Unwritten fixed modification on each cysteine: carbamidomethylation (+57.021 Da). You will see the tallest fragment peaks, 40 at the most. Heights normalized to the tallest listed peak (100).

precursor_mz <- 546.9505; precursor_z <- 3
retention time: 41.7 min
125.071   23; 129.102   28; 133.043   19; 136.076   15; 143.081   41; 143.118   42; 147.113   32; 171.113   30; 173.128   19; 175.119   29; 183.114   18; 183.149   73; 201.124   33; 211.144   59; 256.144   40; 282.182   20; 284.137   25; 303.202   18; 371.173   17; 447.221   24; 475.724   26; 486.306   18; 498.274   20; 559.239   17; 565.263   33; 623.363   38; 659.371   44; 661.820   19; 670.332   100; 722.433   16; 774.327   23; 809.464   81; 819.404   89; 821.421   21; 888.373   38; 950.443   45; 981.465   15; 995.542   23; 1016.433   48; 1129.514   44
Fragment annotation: y1 at 175.12 | y4 at 559.24 | y6 at 774.33 | y7 at 888.37 | y8 at 1016.43 | y9 at 1129.51 | y9^2 at 565.26 | y11^2 at 670.33 | y11^3 at 447.22 | b2 at 201.12 | y11-17^2 at 661.82 | b2-18 at 183.11 | b3-18 at 282.18 | a2 at 173.13 | imm. C(cam) at 133.04
Proposed sequence: LSVPIIQNSQCSHR
Assignment confidence: very strong, 99%
Close rivals: -
PTMs: only the fixed ones
Molecular formula: C68H115N23O22S
Calculated mass: 1637.8308 Da
Intensity explained: 36%
Backbone bonds with an ion: 8 of 13

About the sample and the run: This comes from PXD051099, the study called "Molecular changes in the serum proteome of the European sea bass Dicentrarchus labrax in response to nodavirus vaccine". organism=Dicentrarchus labrax. Conditions of this sample: material: blood serum. Protease for the digest: trypsin. Note that the instrument was Orbitrap Exploris 480.